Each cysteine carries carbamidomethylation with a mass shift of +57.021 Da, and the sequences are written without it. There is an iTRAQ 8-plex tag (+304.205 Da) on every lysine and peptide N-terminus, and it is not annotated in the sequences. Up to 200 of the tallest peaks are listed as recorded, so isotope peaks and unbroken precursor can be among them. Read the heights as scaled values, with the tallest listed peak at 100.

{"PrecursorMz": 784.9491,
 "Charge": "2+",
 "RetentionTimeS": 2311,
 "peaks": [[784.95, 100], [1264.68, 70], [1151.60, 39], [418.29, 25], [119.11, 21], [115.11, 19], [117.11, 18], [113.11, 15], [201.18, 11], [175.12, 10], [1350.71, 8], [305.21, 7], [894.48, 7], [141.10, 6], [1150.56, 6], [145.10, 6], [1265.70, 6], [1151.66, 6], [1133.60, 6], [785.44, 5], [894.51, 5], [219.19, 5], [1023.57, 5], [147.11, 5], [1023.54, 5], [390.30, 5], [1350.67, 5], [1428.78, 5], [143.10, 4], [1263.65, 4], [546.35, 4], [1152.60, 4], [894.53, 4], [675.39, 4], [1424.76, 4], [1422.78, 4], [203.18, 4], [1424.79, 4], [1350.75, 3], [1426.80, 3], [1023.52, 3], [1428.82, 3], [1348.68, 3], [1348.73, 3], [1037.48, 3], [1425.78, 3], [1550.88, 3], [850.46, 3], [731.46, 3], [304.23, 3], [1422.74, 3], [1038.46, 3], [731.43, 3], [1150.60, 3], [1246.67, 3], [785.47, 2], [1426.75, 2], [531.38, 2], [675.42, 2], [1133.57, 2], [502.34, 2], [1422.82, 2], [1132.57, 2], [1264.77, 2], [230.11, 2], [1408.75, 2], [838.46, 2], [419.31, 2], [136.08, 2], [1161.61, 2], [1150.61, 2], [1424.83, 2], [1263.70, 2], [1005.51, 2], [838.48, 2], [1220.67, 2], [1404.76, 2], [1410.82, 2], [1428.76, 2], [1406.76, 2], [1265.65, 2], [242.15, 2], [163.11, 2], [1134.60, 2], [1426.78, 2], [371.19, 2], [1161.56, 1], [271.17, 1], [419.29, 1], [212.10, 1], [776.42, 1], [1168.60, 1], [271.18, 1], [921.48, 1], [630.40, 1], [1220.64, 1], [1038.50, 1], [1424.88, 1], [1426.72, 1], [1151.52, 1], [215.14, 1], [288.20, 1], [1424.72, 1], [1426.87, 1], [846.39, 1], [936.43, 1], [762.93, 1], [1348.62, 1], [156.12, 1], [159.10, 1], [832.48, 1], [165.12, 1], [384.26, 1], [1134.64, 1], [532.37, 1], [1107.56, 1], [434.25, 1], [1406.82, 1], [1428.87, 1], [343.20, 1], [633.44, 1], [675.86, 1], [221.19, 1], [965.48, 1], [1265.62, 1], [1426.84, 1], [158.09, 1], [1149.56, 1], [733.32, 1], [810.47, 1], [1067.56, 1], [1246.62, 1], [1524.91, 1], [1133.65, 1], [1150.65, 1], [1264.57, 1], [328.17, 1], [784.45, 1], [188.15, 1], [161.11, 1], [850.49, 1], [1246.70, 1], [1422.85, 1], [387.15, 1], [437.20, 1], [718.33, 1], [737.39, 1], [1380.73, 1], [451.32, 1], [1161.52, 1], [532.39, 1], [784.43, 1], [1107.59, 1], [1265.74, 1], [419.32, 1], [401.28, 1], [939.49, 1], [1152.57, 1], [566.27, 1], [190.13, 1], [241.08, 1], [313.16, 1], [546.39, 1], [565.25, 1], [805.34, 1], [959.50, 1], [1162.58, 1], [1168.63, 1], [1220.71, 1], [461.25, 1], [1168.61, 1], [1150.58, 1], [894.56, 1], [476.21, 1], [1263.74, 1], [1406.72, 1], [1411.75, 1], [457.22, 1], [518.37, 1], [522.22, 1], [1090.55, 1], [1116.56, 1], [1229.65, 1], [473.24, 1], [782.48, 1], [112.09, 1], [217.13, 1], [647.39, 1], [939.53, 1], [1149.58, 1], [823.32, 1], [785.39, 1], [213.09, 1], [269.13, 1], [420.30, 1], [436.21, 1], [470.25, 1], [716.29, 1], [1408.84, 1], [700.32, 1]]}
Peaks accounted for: 784.95 [p++], 1264.68 [b8-NH3], 1151.60 [y9], 418.29 [b1], 119.11 [reporter ion], 115.11 [reporter ion], 117.11 [reporter ion], 113.11 [reporter ion], 175.12 [y1], 1133.60 [y9-H2O], 894.51 [y7], 1023.54 [y8], 390.30 [a1], 546.35 [b2], 1152.60 [y9 M+1], 675.39 [b3], 731.43 [y6], 1150.60 [b7-H2O], 502.34 [y4], 230.11 [int(TQ)], 838.46 [b4], 136.08 [Imm-Y], 1263.70 [b8-H2O], 1005.51 [y8-H2O], 1134.60 [y9-H2O M+1], 271.17 [y2-NH3], 776.42 [p-NH3++], 1168.60 [b7], 921.48 [b5-H2O], 630.40 [y5], 215.14 [int(TI)], 288.20 [y2], 384.26 [y3-NH3], 158.09 [y1-NH3], 1067.56 [b6], 401.28 [y3], 518.37 [a2], 522.22 [int(QEYT)], 112.09 [Imm-R-NH3], 647.39 [a3]
Match: LQEYTQTILR (99%)
PTMs: only the fixed ones; Mass error: -2.6 ppm; Explained intensity: 55%; Backbone bonds with an ion: 9 of 9; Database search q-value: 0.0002; Species: Felis catus; Measured neutral mass: 1567.884 Da; Order taken from the database: none

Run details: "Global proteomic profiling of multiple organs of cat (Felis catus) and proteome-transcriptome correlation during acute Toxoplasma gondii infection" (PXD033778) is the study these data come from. Source organism: Felis catus. Sample conditions: time: 7 days post-infection. The protease here was trypsin. MS used: TripleTOF 5600.